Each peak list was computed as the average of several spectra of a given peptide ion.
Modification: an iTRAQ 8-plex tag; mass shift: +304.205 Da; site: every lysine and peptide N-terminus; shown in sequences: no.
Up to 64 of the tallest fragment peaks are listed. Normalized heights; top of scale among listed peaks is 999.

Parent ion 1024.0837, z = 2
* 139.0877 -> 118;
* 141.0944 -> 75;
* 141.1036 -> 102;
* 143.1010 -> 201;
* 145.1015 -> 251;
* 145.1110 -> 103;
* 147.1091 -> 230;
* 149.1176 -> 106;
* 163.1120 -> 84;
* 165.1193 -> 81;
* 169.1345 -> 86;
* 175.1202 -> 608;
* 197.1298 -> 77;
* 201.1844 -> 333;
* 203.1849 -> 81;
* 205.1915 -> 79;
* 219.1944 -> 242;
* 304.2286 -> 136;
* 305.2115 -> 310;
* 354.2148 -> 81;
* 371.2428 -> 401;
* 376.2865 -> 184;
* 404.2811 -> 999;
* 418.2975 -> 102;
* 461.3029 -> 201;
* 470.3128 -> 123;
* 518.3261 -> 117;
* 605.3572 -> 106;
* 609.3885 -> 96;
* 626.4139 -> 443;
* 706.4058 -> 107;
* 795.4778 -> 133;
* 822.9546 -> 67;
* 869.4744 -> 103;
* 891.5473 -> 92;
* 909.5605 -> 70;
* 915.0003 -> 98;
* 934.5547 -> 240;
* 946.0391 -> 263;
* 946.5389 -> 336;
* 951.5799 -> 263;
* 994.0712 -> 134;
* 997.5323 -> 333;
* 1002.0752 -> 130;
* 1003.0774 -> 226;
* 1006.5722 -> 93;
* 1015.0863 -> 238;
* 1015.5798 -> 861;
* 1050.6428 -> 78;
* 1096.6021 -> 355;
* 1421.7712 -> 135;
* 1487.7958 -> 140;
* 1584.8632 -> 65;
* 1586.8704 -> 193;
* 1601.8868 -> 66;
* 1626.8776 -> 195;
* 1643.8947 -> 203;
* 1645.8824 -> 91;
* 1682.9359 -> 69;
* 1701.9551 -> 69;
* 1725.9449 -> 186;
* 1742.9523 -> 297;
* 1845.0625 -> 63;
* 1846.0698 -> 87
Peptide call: VGGSTYQVPVEVRPVR
Est. probability: 99%
Lower-ranked matches: none
Matched intensity: 57%
Backbone bonds with an ion: 11 of 15
Protein: Small ribosomal subunit protein uS7 (rpsG, P02359)
Organism: Escherichia coli
Order not shown by the fragments: P9-E11, V12-R13, P14-V15
Ions assigned: 169.1345 -> internal-VP-CO, 175.1202 -> y1, 197.1298 -> internal-VP, 305.2115 -> tag ion, 354.2148 -> y3-NH3, 371.2428 -> y3, 376.2865 -> a1, 404.2811 -> b1, 461.3029 -> b2, 518.3261 -> b3, 605.3572 -> b4, 609.3885 -> y5-NH3, 626.4139 -> y5, 706.4058 -> b5, 869.4744 -> b6, 934.5547 -> y8-NH3, 951.5799 -> y8, 997.5323 -> b7, 1015.0863 -> parent-H2O++, 1015.5798 -> parent-NH3++, 1050.6428 -> y9, 1096.6021 -> b8, 1421.7712 -> b11, 1586.8704 -> y14, 1626.8776 -> y15-NH3, 1643.8947 -> y15

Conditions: Species: Escherichia coli. The peptide ions were fragmented by HCD.